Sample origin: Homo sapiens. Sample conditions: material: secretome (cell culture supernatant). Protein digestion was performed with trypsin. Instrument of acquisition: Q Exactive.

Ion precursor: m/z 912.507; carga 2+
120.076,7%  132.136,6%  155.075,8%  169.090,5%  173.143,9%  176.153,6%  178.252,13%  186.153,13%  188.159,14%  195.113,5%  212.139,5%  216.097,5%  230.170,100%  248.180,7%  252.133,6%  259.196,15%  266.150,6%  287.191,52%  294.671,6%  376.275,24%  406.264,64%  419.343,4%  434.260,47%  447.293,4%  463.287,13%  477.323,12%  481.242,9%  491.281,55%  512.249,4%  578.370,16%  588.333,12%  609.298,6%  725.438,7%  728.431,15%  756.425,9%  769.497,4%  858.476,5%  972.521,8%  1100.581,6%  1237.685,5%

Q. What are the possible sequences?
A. (+229.16)-GFGPPATNQFTTK(+229.16)
How sure: high, 99%

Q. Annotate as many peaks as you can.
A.
195.113  int PP
216.097  int TN
230.170  intact tag
252.133  int GPP
259.196  a(1)
266.150  int PPA
287.191  b(1)
376.275  y(1)
406.264  a(2)
434.260  b(2)
463.287  a(3)
477.323  y(2)
481.242  int PPATN
491.281  b(3)
512.249  int PATNQ
578.370  y(3)
588.333  b(4)
609.298  int PPATNQ
725.438  y(4)
728.431  a(6)
756.425  b(6)

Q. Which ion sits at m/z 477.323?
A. m/z 477.323 = y(2); the last 2 residues (TK), charge 1+.

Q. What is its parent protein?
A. Receptor-type tyrosine-protein phosphatase mu (PTPRM, P28827), residues 570 to 582.